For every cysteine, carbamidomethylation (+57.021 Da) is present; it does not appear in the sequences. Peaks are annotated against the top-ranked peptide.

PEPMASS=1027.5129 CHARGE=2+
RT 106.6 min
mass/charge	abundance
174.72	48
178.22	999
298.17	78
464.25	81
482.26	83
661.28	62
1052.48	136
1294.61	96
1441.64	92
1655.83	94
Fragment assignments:
661.28  y5
1052.48  y8 +YID
1294.61  y9 +K(+114.04)
1441.64  y10 +F
1655.83  y12 +TL
298.17  b3 +(+42.01)-AAL
482.26  b5-18
Likeliest peptide: (+42.01)-AALTTLFK(+114.04)YIDENQDR
Estimated confidence: probable
Could also be: nothing close
PTMs: acetylation on the N-terminus and a diglycine remnant of ubiquitin on K8; Chemical formula: C90H140N24O31; Calculated monoisotopic mass: 2053.0116 Da; Precursor mass error: -0.2 ppm; Cleavages seen: 6 of 15; Source protein: Cytosolic non-specific dipeptidase (CNDP2, Q96KP4); Residues: 2-17; Taxon: Homo sapiens; Order taken from the database: A1-L3, T5-L6, Y9-D11, E12-R16

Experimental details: Sample from Homo sapiens. Sample details: strain: HEK293T; material: cells; genotype: mysterin ATPase mutant (K2426A/K2775A) overexpression; extract: K-ε-GG ubiquitin remnant peptide enrichment. Peptides were produced with trypsin as the protease. Note that the data were acquired on Orbitrap Fusion Lumos with HCD fragmentation.